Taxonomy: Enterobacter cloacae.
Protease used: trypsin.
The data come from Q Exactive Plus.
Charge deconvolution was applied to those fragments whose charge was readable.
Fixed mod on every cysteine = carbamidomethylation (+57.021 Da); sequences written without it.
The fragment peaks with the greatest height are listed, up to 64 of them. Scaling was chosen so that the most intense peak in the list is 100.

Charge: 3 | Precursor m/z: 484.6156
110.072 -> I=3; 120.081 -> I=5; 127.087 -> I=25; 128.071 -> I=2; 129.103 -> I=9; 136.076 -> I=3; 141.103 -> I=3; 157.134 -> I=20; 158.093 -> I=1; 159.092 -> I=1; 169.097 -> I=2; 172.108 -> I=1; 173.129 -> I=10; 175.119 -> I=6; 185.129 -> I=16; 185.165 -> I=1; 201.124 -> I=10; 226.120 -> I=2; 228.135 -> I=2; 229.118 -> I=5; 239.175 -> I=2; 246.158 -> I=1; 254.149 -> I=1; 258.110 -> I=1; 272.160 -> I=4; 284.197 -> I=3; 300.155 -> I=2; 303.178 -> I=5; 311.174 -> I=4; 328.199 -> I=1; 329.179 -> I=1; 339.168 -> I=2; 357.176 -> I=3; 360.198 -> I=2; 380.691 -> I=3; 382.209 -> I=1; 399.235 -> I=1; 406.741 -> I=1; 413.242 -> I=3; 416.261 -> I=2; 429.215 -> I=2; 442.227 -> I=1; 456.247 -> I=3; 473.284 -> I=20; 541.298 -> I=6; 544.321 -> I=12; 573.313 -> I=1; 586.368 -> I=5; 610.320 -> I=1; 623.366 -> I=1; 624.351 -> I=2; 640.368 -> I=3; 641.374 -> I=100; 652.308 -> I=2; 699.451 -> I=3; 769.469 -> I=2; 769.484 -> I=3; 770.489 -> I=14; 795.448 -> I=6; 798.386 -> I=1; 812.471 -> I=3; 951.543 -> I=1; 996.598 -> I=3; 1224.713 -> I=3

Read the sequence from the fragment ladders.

Precursor: m/z 484.6156; charge: 3+; neutral mass: 1450.825 Da.

Starting from water plus a proton (19.018), the y series reads from the C-terminus:
y1 175.119: +156.101 = R
y2 246.158: +71.039 = A
y3 303.178: +57.020 = G
y4 416.261: +113.083 = L/I
y5 473.284: +57.023 = G
y6 544.321: +71.037 = A
y7 641.374: +97.053 = P
y8 812.471: +171.097 = K(+43.01)
From: last y ion; to: whole peptide (MH+); difference: 639.36 = an unread stretch

b ions, from the N-terminus, starting at a proton (1.007):
b2 185.129: +184.122 = a gap consistent with A + L/I
b3 284.197: +99.068 = V
b4 413.242: +129.045 = E
b? 541.298: +128.056 = a gap consistent with Q, or A + G
b? 640.368: +99.070 = V

Combined: [184.122]VE[128.056]VK[Carbamyl]PAGLGAR. These steps give only the mass of each gap. Read L as L or I.

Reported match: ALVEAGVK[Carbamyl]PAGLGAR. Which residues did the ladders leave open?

AL accounts for the 184.122 gap (calc. 184.121).
AG accounts for the 128.056 gap (calc. 128.059).
Calculated mass 1450.826 Da; observed 1450.825 Da.

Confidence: fairly confident
Labelled peaks:
* 141.103 = PA-CO internal
* 157.134 = a2
* 158.093 = y1-NH3
* 169.097 = PA internal
* 175.119 = y1
* 185.129 = b2
* 201.124 = VE-CO internal
* 226.120 = PAG internal
* 228.135 = AGV internal
* 229.118 = VE internal
* 246.158 = y2
* 258.110 = EAG internal
* 284.197 = b3
* 300.155 = VEA internal
* 303.178 = y3
* 328.199 = GVK[Carbamyl] internal
* 357.176 = VEAG internal
* 399.235 = y4-NH3
* 406.741 = y8(2+)
* 413.242 = b4
* 416.261 = y4
* 473.284 = y5
* 541.298 = b6
* 544.321 = y6
* 624.351 = y7-NH3
* 640.368 = b7
* 641.374 = y7
* 795.448 = y8-NH3
* 812.471 = y8
* 951.543 = y10-NH3